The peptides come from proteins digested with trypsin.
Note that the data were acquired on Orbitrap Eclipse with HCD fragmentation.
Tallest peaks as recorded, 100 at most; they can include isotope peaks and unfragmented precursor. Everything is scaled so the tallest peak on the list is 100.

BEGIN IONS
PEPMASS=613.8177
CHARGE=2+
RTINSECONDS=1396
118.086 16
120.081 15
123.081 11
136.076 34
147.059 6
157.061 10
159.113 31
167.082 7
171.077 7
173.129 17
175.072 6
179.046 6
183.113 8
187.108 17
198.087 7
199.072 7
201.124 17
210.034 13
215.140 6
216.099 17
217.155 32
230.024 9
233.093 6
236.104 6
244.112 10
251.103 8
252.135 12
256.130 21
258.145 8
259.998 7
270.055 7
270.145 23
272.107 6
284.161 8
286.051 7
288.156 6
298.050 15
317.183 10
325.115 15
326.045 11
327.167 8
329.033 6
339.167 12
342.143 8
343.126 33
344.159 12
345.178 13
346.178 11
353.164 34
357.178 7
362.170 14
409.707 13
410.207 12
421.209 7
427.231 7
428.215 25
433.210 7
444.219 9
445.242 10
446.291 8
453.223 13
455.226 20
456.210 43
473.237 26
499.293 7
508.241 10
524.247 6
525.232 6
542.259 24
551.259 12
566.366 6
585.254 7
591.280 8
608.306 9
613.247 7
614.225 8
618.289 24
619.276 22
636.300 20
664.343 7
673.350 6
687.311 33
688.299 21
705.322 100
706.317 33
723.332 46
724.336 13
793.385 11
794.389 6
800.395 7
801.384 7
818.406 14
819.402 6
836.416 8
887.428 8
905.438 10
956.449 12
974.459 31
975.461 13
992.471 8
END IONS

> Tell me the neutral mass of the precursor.
1225.621 Da. Working: subtract the proton mass 1.00728 from the m/z, then multiply by 2.

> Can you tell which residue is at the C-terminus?
Valine, symbol V.

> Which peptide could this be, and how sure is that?
QSSGLYSLSSVV
Estimated probability: 0.99

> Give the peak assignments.
* 118.086 = y1
* 217.155 = y2
* 216.099 = b2
* 473.237 = b5
* 636.300 = b6
* 723.332 = b7
* 836.416 = b8
* 198.087 = b2-H2O
* 199.072 = b2-NH3
* 342.143 = b4-H2O
* 343.126 = b4-NH3
* 455.226 = b5-H2O
* 456.210 = b5-NH3
* 618.289 = b6-H2O
* 619.276 = b6-NH3
* 705.322 = b7-H2O
* 818.406 = b8-H2O
* 905.438 = b9-H2O
* 992.471 = b10-H2O
* 445.242 = a5
* 608.306 = a6
* 258.145 = int SGL
* 270.145 = int SLS-H2O
* 288.156 = int SLS
* 345.178 = int SSGL
* 421.209 = int SGLY
* 136.076 = Imm-Y
* 724.336 = b7 iso1
* 819.402 = b8-H2O iso1

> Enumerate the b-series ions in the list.
b2, b5, b6, b7 and b8.

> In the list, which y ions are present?
y1 and y2.